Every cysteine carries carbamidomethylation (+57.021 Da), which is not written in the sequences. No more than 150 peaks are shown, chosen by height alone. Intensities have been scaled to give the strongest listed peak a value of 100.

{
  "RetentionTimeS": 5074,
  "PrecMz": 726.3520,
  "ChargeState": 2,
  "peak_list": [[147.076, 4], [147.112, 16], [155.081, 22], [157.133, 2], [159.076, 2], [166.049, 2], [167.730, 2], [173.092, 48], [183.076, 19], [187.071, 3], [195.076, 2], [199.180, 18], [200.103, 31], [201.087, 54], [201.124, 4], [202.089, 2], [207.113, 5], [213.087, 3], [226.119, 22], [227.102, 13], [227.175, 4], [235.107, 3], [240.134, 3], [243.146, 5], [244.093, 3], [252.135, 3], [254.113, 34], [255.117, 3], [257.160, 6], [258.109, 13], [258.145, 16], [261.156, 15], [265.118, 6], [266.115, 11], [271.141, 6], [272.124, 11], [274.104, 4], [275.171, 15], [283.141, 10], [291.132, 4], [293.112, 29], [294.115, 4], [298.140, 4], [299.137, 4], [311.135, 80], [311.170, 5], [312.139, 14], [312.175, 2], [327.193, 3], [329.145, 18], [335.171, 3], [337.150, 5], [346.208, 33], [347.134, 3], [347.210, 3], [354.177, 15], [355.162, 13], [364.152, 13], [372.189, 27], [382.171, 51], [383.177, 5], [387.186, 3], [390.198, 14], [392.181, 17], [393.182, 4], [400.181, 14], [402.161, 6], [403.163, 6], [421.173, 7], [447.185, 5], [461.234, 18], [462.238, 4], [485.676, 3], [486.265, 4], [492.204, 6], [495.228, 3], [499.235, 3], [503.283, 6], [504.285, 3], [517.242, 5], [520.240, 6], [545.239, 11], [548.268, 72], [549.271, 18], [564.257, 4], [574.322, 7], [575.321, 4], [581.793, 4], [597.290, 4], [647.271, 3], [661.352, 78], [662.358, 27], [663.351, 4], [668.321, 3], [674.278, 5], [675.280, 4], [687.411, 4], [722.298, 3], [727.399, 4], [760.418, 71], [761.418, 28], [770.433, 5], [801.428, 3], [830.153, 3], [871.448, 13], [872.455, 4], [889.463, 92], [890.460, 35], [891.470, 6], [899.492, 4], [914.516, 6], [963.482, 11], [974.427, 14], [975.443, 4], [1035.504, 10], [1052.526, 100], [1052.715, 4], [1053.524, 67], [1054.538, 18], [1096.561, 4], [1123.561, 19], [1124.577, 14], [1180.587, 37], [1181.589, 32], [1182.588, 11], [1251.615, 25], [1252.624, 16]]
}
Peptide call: EAAGAYEVLSDAQK
Confidence in the match: 0.99
Could also be: -
Calculated monoisotopic mass: 1450.6940 Da | Mass error: -3.1 ppm | Share of listed intensity explained: 78% | Backbone bonds with an ion: 12 of 13 | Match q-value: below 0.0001 | Taxon: Bdellovibrio bacteriovorus | Neutral mass: 1450.689 Da
Explained peaks:
| m/z | ion |
|---|---|
| 147.112 | y1 |
| 159.076 | int. DA-CO |
| 173.092 | a2 |
| 183.076 | b2-H2O |
| 187.071 | int. DA |
| 200.103 | int. AQ |
| 201.087 | b2 |
| 201.124 | int. LS |
| 202.089 | b2 isotope |
| 207.113 | int. AY-CO |
| 235.107 | int. AY |
| 254.113 | b3-H2O |
| 255.117 | b3-H2O isotope |
| 257.160 | y2-H2O |
| 258.145 | y2-NH3 |
| 265.118 | int. YE-CO |
| 271.141 | int. AAGA |
| 272.124 | b3 |
| 274.104 | int. SDA |
| 275.171 | y2 |
| 293.112 | int. YE |
| 294.115 | int. YE isotope |
| 311.135 | b4-H2O |
| 312.139 | b4-H2O isotope |
| 329.145 | b4 |
| 346.208 | y3 |
| 347.210 | y3 isotope |
| 364.152 | int. AYE |
| 372.189 | a5 |
| 382.171 | b5-H2O |
| 383.177 | b5-H2O isotope |
| 387.186 | int. LSDA |
| 392.181 | int. YEV |
| 393.182 | int. YEV isotope |
| 400.181 | b5 |
| 402.161 | int. SDAQ |
| 421.173 | int. GAYE |
| 461.234 | y4 |
| 462.238 | y4 isotope |
| 545.239 | b6-H2O |
| 548.268 | y5 |
| 549.271 | y5 isotope |
| 581.793 | y11-H2O 2+ |
| 661.352 | y6 |
| 662.358 | y6 isotope |
| 674.278 | b7-H2O |
| 675.280 | b7-H2O isotope |
| 760.418 | y7 |
| 761.418 | y7 isotope |
| 871.448 | y8-H2O |
| 872.455 | y8-H2O isotope |
| 889.463 | y8 |
| 890.460 | y8 isotope |
| 891.470 | y8 2nd isotope |
| 1035.504 | y9-NH3 |
| 1052.526 | y9 |
| 1053.524 | y9 isotope |
| 1123.561 | y10 |
| 1180.587 | y11 |
| 1181.589 | y11 isotope |
| 1182.588 | y11 2nd isotope |
| 1251.615 | y12 |
| 1252.624 | y12 isotope |
Probably co-isolated: LLNM(ox)EM(ox)LAIENK (2+, m/z 725.87): b2 227.175, y2 261.156, y3 390.198, y4 503.283, y5 574.322, y8 963.482

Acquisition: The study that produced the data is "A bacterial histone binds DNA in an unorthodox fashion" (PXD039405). Conditions of this sample: organism: Bdellovibrio bacteriovorus; material: cells; extract: whole cell extract; method: Q Exactive, HCD, 120 min gradient. Cleavage enzyme: trypsin. Peptides were fragmented with HCD.